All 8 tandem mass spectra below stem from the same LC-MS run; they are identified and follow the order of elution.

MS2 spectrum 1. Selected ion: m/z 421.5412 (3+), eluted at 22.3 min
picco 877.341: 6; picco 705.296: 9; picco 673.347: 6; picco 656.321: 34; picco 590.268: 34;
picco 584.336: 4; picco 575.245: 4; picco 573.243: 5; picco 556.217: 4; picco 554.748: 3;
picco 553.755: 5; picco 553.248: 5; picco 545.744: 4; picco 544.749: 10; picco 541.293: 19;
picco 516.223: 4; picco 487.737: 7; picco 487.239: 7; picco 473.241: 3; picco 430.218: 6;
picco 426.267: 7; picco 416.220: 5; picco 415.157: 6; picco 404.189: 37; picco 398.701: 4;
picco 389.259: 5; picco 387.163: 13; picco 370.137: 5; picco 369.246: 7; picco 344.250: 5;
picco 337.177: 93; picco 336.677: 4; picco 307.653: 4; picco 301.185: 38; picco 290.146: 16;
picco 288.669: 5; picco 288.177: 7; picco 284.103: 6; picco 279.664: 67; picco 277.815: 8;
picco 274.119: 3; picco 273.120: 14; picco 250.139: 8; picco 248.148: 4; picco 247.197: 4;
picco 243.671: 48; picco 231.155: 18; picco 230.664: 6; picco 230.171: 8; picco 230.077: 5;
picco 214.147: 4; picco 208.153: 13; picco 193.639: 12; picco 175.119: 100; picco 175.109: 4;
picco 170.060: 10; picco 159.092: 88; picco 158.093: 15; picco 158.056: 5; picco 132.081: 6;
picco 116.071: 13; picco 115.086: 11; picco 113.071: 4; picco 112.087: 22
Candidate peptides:
  [+229.1629]-RGDDWNDR, probability 99%
Chemical formula: C49[13C]4H80N17[15N]O18 | Calculated mass: 1261.6003 Da | Matched intensity: 68% | Cleavages seen: 6 of 7 | Organism: Homo sapiens
Assignments: y1 +R = 175.119; y2 +D = 290.146; y3 +N = 404.189; y4 +W = 590.268; y5 +D = 705.296; y7 +GD = 877.341; b1++ +[+229.1629]-R = 193.639; b3++ +GD = 279.664; b4 +D = 673.347; b4++ = 337.177; b5++ +W = 430.218; b6++ +N = 487.239; b7++ +D = 544.749; y1-NH3 = 158.093; y2-NH3 = 273.120; y3-NH3 = 387.163; y4-NH3 = 573.243; b2-NH3 = 426.267; b3-NH3 = 541.293; b4-NH3 = 656.321; int ND = 230.077; immonium R-NH3 = 112.087; immonium W = 159.092; tag ion = 230.171; b6++ 13C = 487.737

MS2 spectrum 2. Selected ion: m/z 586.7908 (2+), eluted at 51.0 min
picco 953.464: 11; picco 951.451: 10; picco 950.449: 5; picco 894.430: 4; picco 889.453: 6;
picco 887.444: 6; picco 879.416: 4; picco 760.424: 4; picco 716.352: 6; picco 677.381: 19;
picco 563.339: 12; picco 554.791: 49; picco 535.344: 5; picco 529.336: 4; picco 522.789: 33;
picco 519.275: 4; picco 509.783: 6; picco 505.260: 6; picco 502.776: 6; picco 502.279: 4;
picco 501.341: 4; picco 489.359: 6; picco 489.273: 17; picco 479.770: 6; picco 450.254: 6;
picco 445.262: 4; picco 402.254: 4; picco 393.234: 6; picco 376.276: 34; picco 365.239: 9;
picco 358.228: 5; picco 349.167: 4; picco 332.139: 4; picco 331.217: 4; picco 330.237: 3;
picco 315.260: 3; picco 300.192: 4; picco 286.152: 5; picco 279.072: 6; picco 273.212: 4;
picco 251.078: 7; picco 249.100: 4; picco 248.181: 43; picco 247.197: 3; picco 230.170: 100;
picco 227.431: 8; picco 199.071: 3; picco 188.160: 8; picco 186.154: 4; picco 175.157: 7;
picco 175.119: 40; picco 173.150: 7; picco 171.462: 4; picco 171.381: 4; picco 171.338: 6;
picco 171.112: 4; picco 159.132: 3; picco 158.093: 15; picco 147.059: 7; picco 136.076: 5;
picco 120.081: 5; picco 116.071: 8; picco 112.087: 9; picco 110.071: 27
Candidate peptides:
  [+229.1629]-YGLNM[+15.9949]C[+71.0371]R, probability 90%
Organism: Homo sapiens
Assignments: y1 +R = 175.119; y2 +C[+71.0371] = 349.167; b1 +[+229.1629]-Y = 393.234; b2 +G = 450.254; b3 +L = 563.339; b4 +N = 677.381; y1-NH3 = 158.093; y2-NH3 = 332.139; y6-CH4SO = 716.352; b5-CH4SO = 760.424; a1 = 365.239; a3 = 535.344; parent-CH4SO++ = 554.791; immonium R-NH3 = 112.087; immonium Y = 136.076; tag ion = 230.170

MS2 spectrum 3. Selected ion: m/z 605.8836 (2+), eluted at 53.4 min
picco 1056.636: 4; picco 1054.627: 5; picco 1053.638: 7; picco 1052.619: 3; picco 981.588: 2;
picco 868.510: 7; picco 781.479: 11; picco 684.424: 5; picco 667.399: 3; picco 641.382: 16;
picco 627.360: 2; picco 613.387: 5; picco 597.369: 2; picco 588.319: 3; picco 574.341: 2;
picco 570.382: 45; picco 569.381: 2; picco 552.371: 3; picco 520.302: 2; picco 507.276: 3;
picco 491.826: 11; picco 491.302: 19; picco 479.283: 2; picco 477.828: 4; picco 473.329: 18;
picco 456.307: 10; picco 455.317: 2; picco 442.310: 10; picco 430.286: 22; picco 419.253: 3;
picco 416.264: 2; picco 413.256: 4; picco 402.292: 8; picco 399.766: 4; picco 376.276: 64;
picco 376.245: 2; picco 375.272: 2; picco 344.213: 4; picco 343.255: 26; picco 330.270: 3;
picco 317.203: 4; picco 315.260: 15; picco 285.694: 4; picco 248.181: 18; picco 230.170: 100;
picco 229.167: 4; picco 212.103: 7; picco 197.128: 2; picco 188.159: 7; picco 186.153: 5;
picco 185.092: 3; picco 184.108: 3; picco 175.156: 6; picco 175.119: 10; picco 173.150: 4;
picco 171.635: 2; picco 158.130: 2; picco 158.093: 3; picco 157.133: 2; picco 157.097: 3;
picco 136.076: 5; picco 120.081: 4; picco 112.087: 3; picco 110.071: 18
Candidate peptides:
  [+229.1629]-LSPNPPK[+229.1629], probability 99%
Chemical formula: C50[13C]8H97N11[15N]2O14 | Calculated mass: 1209.7487 Da | Matched intensity: 64% | Cleavages seen: 6 of 6 | Organism: Homo sapiens
Assignments: y1 +K[+229.1629] = 376.276; y2 +P = 473.329; y3 +P = 570.382; y4 +N = 684.424; y5 +P = 781.479; y6 +S = 868.510; b1 +[+229.1629]-L = 343.255; b2 +S = 430.286; b4 +PN = 641.382; y2-H2O = 455.317; y2-NH3 = 456.307; y3-H2O = 552.371; y4-NH3 = 667.399; a1 = 315.260; a2 = 402.292; a4 = 613.387; parent-NH3++ = 597.369; int SP-CO = 157.097; int PN-CO = 184.108; int SP = 185.092; int PN = 212.103; tag ion = 230.170

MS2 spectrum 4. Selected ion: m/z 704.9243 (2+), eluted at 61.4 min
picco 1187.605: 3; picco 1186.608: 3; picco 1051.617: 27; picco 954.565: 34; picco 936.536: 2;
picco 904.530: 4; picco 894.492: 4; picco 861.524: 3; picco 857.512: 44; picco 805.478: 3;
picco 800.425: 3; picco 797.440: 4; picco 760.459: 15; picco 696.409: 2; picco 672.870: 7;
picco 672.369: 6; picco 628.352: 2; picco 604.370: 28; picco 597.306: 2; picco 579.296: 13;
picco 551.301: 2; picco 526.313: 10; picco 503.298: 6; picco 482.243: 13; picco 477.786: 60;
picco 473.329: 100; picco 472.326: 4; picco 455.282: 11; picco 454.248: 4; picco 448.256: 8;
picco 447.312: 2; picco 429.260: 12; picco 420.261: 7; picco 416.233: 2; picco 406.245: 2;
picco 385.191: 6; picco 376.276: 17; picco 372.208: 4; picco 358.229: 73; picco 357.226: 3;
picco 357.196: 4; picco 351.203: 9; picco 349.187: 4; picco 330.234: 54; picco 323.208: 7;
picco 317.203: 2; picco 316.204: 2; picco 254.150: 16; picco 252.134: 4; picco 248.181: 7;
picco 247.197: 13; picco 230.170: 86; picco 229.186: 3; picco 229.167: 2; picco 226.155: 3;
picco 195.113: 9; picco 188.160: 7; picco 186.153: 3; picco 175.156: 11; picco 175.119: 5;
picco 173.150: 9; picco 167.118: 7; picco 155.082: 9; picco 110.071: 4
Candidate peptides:
  [+229.1629]-QPPPGVMPK[+229.1629], probability 99%
Chemical formula: C59[13C]8H111N13[15N]2O15S | Calculated mass: 1407.8314 Da | Matched intensity: 81% | Cleavages seen: 7 of 8 | Organism: Homo sapiens
Assignments: y1 +K[+229.1629] = 376.276; y2 +P = 473.329; y3 +M = 604.370; y5 +GV = 760.459; y6 +P = 857.512; y6++ = 429.260; y7 +P = 954.565; y7++ = 477.786; y8 +P = 1051.617; y8++ = 526.313; b1 +[+229.1629]-Q = 358.229; b2 +P = 455.282; b6 = 805.478; a1 = 330.234; parent-NH3++ = 696.409; int PG = 155.082; int PP-CO = 167.118; int PP = 195.113; int PPG = 252.134; int PGV = 254.150; int PPPG = 349.187; int PPGV = 351.203; int PGVM = 385.191; int PPPGV = 448.256; int PPGVM = 482.243; int PPPGVM = 579.296; tag ion = 230.170

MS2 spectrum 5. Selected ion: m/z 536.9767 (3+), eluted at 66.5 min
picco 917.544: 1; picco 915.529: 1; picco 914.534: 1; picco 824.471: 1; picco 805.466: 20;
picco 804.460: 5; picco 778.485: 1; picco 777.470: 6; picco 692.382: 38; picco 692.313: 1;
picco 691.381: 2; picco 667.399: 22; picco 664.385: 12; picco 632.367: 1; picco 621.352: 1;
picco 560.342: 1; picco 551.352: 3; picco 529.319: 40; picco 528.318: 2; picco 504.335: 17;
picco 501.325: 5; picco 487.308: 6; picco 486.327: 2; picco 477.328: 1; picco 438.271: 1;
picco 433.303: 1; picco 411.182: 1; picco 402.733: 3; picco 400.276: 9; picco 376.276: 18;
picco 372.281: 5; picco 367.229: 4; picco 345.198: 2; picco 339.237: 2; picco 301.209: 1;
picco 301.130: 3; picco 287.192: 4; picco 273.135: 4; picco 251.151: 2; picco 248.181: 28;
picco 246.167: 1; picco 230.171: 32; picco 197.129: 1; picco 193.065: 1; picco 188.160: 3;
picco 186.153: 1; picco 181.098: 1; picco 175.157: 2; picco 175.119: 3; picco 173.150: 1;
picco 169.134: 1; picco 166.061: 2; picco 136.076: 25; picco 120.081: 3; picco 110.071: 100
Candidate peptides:
  [+229.1629]-GIEYLHYQK[+229.1629], probability 99%
Chemical formula: C70[13C]8H119N15[15N]2O19 | Calculated mass: 1607.9077 Da | Matched intensity: 83% | Cleavages seen: 8 of 8 | Organism: Homo sapiens
Assignments: y1 +K[+229.1629] = 376.276; y2 +Q = 504.335; y3 +Y = 667.399; y4 +H = 804.460; y4++ = 402.733; y5 +L = 917.544; b1 +[+229.1629]-G = 287.192; b2 +I = 400.276; b3 +E = 529.319; b4 +Y = 692.382; b5 +L = 805.466; y2-H2O = 486.327; y2-NH3 = 487.308; a2 = 372.281; a3 = 501.325; a4 = 664.385; a5 = 777.470; int LH = 251.151; int HY-CO = 273.135; int HY = 301.130; immonium H = 110.071; immonium Y = 136.076; tag ion = 230.171

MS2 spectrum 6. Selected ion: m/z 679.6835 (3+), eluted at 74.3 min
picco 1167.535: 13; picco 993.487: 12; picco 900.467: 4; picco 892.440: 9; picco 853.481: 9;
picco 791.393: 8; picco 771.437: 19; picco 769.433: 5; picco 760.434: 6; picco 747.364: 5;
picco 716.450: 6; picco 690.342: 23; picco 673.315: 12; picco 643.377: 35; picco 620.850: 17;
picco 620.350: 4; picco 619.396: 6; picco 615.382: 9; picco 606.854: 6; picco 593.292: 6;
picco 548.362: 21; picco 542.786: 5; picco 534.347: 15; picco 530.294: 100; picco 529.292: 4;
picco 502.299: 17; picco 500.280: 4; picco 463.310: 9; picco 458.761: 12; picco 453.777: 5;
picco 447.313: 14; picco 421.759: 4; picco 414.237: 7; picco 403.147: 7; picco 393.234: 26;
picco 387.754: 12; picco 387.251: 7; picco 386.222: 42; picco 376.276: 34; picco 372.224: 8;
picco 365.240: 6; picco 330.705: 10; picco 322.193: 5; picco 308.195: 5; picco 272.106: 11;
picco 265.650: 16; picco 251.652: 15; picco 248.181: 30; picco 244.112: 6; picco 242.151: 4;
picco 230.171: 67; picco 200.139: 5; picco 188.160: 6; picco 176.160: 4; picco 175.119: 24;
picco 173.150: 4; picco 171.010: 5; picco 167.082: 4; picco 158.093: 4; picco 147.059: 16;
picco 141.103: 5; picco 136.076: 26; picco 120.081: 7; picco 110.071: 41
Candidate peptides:
  [+229.1629]-YHIQVC[+71.0371]TTTPC[+71.0371]MLR, probability 90%
Organism: Homo sapiens
Assignments: y1 +R = 175.119; y4 +C[+71.0371]ML = 593.292; y5 +P = 690.342; y6 +T = 791.393; y7 +T = 892.440; y8 +T = 993.487; y9 +C[+71.0371] = 1167.535; b1 +[+229.1629]-Y = 393.234; b2 +H = 530.294; b2++ = 265.650; b3 +I = 643.377; b3++ = 322.193; b4 +Q = 771.437; b4++ = 386.222; y1-NH3 = 158.093; y5-NH3 = 673.315; b5-NH3 = 853.481; a1 = 365.240; a2 = 502.299; a3 = 615.382; int IQ = 242.151; int PC[+71.0371]-CO = 244.112; int PC[+71.0371] = 272.106; int PC[+71.0371]M = 403.147; immonium H = 110.071; immonium Y = 136.076; tag ion = 230.171

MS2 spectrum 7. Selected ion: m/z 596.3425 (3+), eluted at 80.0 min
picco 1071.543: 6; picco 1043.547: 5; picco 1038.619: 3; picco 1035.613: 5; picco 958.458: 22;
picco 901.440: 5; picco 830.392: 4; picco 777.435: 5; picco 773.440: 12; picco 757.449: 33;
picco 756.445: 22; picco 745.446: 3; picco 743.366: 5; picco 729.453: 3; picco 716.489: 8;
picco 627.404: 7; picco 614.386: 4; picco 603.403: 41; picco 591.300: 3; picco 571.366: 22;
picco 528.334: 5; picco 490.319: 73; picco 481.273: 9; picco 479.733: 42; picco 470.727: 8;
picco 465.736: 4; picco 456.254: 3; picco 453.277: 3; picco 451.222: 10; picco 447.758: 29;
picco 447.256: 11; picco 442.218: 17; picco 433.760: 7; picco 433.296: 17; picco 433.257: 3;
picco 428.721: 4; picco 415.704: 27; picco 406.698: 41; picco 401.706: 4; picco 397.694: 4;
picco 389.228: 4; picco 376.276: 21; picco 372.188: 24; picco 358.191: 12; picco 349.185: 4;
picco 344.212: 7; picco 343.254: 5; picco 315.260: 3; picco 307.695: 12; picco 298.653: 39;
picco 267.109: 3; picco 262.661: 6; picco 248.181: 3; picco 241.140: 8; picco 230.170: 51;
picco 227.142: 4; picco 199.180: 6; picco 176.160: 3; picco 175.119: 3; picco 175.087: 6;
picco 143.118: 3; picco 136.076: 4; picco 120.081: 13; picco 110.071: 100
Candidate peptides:
  [+229.1629]-NHDFSAGLIIGGK[+229.1629], probability 90%
Chemical formula: C75[13C]8H133N19[15N]2O22 | Calculated mass: 1786.0143 Da | Matched intensity: 68% | Cleavages seen: 12 of 12 | Organism: Homo sapiens
Assignments: y1 +K[+229.1629] = 376.276; y2 +G = 433.296; y3 +G = 490.319; y4 +I = 603.403; y5 +I = 716.489; b1 +[+229.1629]-N = 344.212; b2 +H = 481.273; b2++ = 241.140; b3++ +D = 298.653; b4 +F = 743.366; b4++ = 372.188; b5++ +S = 415.704; b6 +A = 901.440; b6++ = 451.222; b7 +G = 958.458; b7++ = 479.733; b8 +L = 1071.543; b5-H2O++ = 406.698; b6-H2O++ = 442.218; b7-H2O++ = 470.727; a2 = 453.277; a8 = 1043.547; immonium H = 110.071; immonium F = 120.081; tag ion = 230.170

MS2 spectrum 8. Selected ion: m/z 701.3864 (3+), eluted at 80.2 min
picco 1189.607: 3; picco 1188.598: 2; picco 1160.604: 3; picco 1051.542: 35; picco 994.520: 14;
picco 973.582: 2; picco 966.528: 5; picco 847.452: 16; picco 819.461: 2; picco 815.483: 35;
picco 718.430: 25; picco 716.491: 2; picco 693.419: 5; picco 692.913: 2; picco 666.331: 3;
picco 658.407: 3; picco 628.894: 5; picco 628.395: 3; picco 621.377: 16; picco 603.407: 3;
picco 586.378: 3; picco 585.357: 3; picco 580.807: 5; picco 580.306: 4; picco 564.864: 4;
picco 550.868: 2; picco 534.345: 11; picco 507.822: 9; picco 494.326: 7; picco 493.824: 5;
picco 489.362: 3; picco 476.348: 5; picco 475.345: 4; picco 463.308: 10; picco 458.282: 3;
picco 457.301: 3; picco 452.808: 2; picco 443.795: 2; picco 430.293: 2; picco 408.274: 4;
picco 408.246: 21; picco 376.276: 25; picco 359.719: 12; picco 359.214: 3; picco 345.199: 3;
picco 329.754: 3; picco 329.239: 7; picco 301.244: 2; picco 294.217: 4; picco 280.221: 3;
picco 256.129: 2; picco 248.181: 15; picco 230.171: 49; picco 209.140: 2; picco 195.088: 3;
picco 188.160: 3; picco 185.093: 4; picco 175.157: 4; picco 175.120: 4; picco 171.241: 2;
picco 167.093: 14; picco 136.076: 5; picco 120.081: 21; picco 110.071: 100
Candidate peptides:
  [+229.1629]-VQGADFFGHVPPSASK[+229.1629], probability 99%
Chemical formula: C91[13C]8H150N22[15N]2O26 | Calculated mass: 2101.1362 Da | Matched intensity: 76% | Cleavages seen: 13 of 15 | Organism: Homo sapiens
Assignments: y1 +K[+229.1629] = 376.276; y2 +S = 463.308; y3 +A = 534.345; y4 +S = 621.377; y5 +P = 718.430; y5++ = 359.719; y6 +P = 815.483; y6++ = 408.246; b1 +[+229.1629]-V = 329.239; b2 +Q = 457.301; b4 +GA = 585.357; b6 +DF = 847.452; b7 +F = 994.520; b8 +G = 1051.542; b9 +H = 1188.598; a1 = 301.244; a6 = 819.461; a7 = 966.528; a9 = 1160.604; int GH-CO = 167.093; int PS = 185.093; int GH = 195.088; int PSA = 256.129; immonium H = 110.071; immonium F = 120.081; tag ion = 230.171; b9 13C = 1189.607

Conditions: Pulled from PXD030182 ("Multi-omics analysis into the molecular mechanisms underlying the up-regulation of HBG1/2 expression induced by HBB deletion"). Species: Homo sapiens. The study asks how homozygous knockout of HBB in the human erythroid progenitor cell line HUDEP2 leads to up-regulation of HBG1/2 (fetal globin). Wild-type and HBB-knockout cells (three biological replicates each) were compared by ATAC-seq, RNA-seq, TMT-labelled proteomics and TiO2-enriched phosphoproteomics. Experimental condition: strain: HUDEP2; material: cells; mixed conditions: wild type and HBB knockout. The enzyme used for digestion was trypsin. Instrument: LTQ Orbitrap, HCD.